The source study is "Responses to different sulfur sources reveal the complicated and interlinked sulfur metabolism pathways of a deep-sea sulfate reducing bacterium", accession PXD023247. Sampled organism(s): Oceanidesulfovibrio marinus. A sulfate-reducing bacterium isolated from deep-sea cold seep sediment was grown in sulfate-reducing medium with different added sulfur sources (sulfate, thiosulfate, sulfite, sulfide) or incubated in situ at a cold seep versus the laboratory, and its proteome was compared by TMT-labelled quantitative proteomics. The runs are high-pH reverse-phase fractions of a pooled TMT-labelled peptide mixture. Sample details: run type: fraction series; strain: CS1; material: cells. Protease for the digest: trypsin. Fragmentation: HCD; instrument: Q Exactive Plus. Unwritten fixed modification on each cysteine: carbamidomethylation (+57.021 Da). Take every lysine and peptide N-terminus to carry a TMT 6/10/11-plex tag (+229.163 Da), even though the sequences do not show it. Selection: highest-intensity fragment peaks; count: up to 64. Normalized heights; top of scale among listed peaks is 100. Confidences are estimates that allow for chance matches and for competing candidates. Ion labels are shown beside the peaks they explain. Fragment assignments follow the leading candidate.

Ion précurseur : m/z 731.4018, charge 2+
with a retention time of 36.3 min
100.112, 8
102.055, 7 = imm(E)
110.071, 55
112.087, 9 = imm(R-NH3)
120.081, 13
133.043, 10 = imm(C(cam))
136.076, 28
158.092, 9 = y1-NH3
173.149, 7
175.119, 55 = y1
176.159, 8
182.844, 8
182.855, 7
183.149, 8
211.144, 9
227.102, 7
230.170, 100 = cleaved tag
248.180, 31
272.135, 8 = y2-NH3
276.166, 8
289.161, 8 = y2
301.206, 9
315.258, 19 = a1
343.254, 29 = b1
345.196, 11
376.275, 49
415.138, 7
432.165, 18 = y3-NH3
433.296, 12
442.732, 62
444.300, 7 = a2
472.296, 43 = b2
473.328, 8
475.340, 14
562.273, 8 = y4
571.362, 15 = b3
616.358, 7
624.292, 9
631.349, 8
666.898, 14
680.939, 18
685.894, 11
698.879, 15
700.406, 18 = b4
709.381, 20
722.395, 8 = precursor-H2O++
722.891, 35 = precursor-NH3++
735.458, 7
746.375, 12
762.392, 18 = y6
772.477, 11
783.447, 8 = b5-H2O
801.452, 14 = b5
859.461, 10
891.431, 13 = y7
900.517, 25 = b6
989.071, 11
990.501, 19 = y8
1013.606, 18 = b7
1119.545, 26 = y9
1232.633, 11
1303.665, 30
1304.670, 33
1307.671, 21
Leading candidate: LEVETVICNR
Certainty: high
Alternatives: n/a
Monoisotopic mass: 1460.7860 Da | Mass error: +2.1 ppm | Bonds covered: 9 of 9 | Observed mass: 1460.789 Da